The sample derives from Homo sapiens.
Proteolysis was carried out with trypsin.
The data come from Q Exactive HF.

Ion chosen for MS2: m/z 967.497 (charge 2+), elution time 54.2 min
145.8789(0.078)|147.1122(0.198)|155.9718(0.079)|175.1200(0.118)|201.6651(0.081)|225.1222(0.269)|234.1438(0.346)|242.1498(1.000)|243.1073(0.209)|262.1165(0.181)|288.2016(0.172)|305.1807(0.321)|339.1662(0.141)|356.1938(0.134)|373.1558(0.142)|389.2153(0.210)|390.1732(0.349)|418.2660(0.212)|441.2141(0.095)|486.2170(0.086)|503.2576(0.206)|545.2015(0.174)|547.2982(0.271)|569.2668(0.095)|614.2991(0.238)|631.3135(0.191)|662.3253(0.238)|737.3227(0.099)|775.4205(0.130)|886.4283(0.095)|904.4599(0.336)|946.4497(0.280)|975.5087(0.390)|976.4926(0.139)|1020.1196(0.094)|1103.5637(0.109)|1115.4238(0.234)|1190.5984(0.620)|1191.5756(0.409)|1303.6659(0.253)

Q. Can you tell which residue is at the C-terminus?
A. Lysine, symbol K.

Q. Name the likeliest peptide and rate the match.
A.
#1 LQFNQLSQAELDELASK (confidence 0.99)

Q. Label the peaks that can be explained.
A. y1 (147.1122); b2-NH3 (225.1222); y2 (234.1438); b2 (242.1498); internal-NQ (243.1073); internal-FN (262.1165); y3 (305.1807); internal-NQL (356.1938); b3 (389.2153); internal-QFN (390.1732); y4 (418.2660); b4 (503.2576); y5 (547.2982); b5-NH3 (614.2991); b5 (631.3135); y6 (662.3253); y7 (775.4205); y8 (904.4599); y9 (975.5087); y10 (1103.5637); y11 (1190.5984); y12 (1303.6659)

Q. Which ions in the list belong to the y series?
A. y1, y2, y3, y4, y5, y6, y7, y8, y9, y10, y11 and y12.

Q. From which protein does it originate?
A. EF-hand domain-containing protein 1 (EFHC1, Q5JVL4), residues 52 to 68.

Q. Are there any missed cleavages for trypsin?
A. No site was missed.